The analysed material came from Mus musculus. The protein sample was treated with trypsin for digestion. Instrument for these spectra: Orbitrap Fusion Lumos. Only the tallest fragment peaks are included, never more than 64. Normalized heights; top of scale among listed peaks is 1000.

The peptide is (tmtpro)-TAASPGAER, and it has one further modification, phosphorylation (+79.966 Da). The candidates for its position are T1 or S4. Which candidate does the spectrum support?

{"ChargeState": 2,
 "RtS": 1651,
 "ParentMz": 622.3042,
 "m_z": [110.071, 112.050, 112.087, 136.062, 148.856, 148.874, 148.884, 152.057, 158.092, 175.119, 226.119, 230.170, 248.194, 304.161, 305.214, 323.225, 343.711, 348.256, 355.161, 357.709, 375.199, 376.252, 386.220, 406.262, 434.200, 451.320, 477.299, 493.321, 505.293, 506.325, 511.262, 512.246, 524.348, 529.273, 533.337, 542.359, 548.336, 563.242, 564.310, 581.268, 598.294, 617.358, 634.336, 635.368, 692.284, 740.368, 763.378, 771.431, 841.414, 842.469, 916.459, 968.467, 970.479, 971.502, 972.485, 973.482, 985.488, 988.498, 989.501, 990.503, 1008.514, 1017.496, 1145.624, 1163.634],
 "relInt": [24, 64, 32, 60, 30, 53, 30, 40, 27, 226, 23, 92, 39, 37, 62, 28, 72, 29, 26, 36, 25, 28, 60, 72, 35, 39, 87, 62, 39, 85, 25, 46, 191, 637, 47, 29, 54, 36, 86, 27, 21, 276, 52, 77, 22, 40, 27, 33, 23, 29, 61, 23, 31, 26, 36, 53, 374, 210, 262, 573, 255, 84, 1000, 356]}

S4 bears the modification, and the peptide is (tmtpro)-TAAS(ph)PGAER. The evidence from b1 at 406.262, b2 at 477.299 and b3 at 548.336 fits S4 and not T1.

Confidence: 99%
Identified fragments: 112.087 [imm R-NH3] | 158.092 [y1-NH3] | 175.119 [y1] | 226.119 [internal PGA] | 304.161 [y2] | 305.214 [intact tag] | 355.161 [internal PGAE] | 375.199 [y3] | 406.262 [b1] | 477.299 [b2] | 511.262 [y5-H2O] | 512.246 [y5-NH3] | 529.273 [y5] | 548.336 [b3] | 598.294 [y6-H3PO4] | 617.358 [b4-H3PO4] | 740.368 [y8-H3PO4] | 771.431 [b6-H3PO4] | 842.469 [b7-H3PO4]